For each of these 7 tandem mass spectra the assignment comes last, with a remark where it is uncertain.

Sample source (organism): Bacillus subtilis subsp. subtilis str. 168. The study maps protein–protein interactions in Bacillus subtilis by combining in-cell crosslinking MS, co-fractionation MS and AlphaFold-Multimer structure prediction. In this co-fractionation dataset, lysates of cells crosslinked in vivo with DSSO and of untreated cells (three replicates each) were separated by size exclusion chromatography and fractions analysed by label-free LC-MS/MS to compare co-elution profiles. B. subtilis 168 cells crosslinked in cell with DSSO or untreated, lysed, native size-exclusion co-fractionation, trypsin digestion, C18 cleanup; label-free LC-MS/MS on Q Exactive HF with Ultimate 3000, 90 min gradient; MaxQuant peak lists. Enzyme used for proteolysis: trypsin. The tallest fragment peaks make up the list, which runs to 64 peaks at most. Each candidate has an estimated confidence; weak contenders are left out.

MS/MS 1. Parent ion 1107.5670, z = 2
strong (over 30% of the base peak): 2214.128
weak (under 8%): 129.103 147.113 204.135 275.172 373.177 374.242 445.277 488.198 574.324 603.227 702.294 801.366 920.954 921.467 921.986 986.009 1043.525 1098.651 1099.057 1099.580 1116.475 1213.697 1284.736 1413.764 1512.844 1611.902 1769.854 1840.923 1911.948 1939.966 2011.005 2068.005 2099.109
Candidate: SEVLEQKLNDN[Deamidated]AAVQEAVQK
Probability correct: 25%
Could also be: SEVLEQKLN[Deamidated]DNAAVQEAVQK - 20%; SEVLEQKLNDNAAVQ[Deamidated]EAVQK - 20%; SEVLEQ[Deamidated]KLNDNAAVQEAVQK - 20%; other - 15%
Protein match: Foldase protein PrsA (prsA, P24327)
Observed mass: 2213.119 Da
Peak labels under the best match:
ion	m/z
y1-H2O	129.10
y1	147.11
y2	275.17
y3	374.24
y4	445.28
y5	574.32
b17^2	920.95
parent-NH3^2	1099.06
b16	1769.85
b18	1939.97
b19	2068.01
parent	2214.13
Likely co-fragmented peptide: DKEDDVVEADIRGVVEAVAGK (2+), giving y2 204.14, b4 488.20, b5 603.23, b6 702.29, b7 801.37, b10 1116.48, y12 1213.70, y13 1284.74, y14 1413.76, y15 1512.84, y16 1611.90, b19 2011.01, y20 2099.11

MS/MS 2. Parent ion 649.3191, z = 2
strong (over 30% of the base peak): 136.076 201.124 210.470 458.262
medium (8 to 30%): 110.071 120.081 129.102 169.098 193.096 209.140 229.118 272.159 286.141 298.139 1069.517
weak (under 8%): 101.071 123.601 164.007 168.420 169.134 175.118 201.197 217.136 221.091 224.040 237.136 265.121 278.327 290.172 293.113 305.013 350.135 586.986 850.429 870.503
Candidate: DLGYEYVPAE[Methyl]K
Probability correct: 40%
Could also be: other - 60%
Observed mass: 1296.624 Da
Peak labels:
ion	m/z
y1-H2O	129.10
Imm-Y	136.08
internal PA	169.10
internal GY-CO	193.10
a2	201.12
internal GY	221.09
b2	229.12
internal YE-CO	265.12
y2-H2O	272.16
b3	286.14
y2	290.17
internal YE	293.11
internal GYE	350.14
y4	458.26
y9	1069.52

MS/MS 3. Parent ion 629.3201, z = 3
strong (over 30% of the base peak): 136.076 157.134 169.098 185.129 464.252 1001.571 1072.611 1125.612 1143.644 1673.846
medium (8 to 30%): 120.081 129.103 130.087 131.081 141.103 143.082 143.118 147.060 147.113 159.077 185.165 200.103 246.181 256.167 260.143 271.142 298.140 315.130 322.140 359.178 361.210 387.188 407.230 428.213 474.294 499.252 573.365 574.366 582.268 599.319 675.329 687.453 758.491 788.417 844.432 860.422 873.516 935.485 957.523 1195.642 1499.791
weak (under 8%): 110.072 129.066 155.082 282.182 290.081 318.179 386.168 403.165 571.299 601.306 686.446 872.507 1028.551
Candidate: not identified
Observed mass: 1884.938 Da

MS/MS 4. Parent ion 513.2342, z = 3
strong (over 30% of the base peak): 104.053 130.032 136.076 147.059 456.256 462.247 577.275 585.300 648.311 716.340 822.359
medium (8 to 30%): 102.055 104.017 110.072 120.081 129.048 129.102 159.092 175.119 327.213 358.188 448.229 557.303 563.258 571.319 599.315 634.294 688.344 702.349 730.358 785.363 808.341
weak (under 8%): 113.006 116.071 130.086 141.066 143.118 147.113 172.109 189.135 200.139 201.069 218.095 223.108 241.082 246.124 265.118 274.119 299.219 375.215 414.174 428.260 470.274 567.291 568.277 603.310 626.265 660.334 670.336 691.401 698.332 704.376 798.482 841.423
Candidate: RGLEEMC[+71.0371]ADSWR[+14.0157]
Probability correct: 40%
Could also be: other - 60%
Observed mass: 1536.681 Da
Peak labels:
ion	m/z
Imm-E	102.06
Imm-M	104.05
Imm-W	159.09
y1-NH3	172.11
y1	189.14
internal SW-CO	246.12
internal SW	274.12
a3	299.22
b3	327.21
y2-NH3	358.19
y2	375.22
a4	428.26
b4	456.26
y3	462.25
a5	557.30
b5-H2O	567.29
b5-NH3	568.28
y4	577.28
b5	585.30
y5	648.31
a6	688.34
b6-H2O	698.33
b6	716.34
y6	822.36

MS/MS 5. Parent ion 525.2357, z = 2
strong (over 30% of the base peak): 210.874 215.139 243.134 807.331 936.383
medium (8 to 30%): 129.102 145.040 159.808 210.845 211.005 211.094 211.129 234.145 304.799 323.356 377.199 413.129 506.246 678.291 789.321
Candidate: IEEGDEE[Methyl]SK
Probability correct: 70%
Could also be: IEEGDE[Methyl]ESK - 15%
Protein match: RNA polymerase sigma factor SigA (sigA, P06224)
Observed mass: 1048.457 Da
Peak labels under the best match:
ion	m/z
y1-H2O	129.10
a2	215.14
y2	234.15
b2	243.13
y3	377.20
y4	506.25
y6	678.29
y7-H2O	789.32
y7	807.33
y8	936.38

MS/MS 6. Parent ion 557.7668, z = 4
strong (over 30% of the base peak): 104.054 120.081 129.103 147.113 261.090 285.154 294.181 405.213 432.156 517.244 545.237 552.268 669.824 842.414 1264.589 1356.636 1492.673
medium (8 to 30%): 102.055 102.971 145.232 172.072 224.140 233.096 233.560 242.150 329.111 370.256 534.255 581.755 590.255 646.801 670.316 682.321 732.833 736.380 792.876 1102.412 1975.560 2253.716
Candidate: MENGIVDLPATLAEALEEFK with a calcium ion in place of two protons (+37.947 Da); the site is not settled
Probability correct: 40%
Could also be: other - 60%
Observed mass: 2227.038 Da
Peak labels:
ion	m/z
Imm-E	102.06
Imm-M	104.05
Imm-F	120.08
y1-H2O	129.10
y1	147.11
internal NG	172.07
a2	233.10
b2	261.09
internal NGI	285.15
y2	294.18
y3-H2O	405.21
b4	432.16
a5	517.24
y4-H2O	534.26
b5	545.24
y4	552.27
y6	736.38
y14^2	792.88
y15^2	842.41
b14	1492.67

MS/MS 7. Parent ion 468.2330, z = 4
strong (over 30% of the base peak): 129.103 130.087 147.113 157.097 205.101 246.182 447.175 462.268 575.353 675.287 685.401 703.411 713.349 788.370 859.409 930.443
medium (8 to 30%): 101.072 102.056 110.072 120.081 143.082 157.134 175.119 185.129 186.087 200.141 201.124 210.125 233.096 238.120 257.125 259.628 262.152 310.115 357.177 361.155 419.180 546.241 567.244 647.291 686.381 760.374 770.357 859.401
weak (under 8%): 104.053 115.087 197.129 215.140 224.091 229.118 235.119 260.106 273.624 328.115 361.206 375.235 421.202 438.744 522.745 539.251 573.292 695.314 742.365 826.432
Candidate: DGHHVELAANIGT[Dehydrated]PDDVK
Probability correct: 70%
Could also be: DGHHVELAANIGTPD[Dehydrated]DVK - 10%; DGHHVELAANIGTPDD[Dehydrated]VK - 5%
Protein match: Phosphoenolpyruvate-protein phosphotransferase (ptsI, P08838)
Observed mass: 1868.903 Da
Peak labels under the best match:
ion	m/z
Imm-E	102.06
Imm-H	110.07
internal AA-CO	115.09
y1-H2O	129.10
y1-NH3	130.09
internal AA	143.08
y1	147.11
internal LA-CO	157.13
internal LA	185.13
internal AN	186.09
internal VE-CO	201.12
b4^2	224.09
internal VE	229.12
internal GT[Dehydrated]P	238.12
y2	246.18
internal AAN	257.13
b5^2	273.62
b3	310.12
internal PDD	328.12
y7^2	357.18
y3	361.21
a4	419.18
b8-H2O^2	421.20
b4	447.18
b10^2	522.75
b5	546.24
y5	573.29
a6	647.29
b6	675.29
y7	713.35
a7	760.37
b7-H2O	770.36
b7	788.37
y8	826.43
b8	859.41
b9	930.44